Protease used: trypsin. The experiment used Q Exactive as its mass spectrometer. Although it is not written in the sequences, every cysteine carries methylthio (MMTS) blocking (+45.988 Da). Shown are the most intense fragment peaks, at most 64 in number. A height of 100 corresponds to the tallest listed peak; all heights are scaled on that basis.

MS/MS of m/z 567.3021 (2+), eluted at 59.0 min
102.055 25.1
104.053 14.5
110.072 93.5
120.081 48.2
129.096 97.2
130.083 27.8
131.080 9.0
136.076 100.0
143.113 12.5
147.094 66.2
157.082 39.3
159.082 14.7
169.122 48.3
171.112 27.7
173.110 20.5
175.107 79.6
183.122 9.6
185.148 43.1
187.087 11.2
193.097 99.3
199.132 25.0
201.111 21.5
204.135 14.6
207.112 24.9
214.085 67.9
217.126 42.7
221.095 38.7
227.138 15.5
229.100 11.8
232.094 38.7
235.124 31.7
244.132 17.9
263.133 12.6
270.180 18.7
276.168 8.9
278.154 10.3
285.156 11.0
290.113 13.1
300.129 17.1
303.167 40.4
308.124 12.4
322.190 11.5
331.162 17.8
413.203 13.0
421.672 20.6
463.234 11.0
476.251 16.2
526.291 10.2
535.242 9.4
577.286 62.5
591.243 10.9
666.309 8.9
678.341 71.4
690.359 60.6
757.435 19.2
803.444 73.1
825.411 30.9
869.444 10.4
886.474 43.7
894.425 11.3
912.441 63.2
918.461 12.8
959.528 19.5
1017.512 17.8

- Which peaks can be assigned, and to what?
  {"278.154": "y2 +MK", "463.234": "y4 +NA", "690.359": "y6 +LN", "803.444": "y7 +L", "959.528": "y9 +GV", "232.094": "b3 +SSG", "331.162": "b4 +V", "214.085": "b3-H2O", "303.167": "a4", "104.053": "immonium M"}

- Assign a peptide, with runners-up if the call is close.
  - SSGVLLNNAMK 99%
Likely co-fragmented peptide: GYSFTTTAER (2+, m/z 566.77): b3 308.124, y4 476.251, y6 678.341, y7 825.411, y8 912.441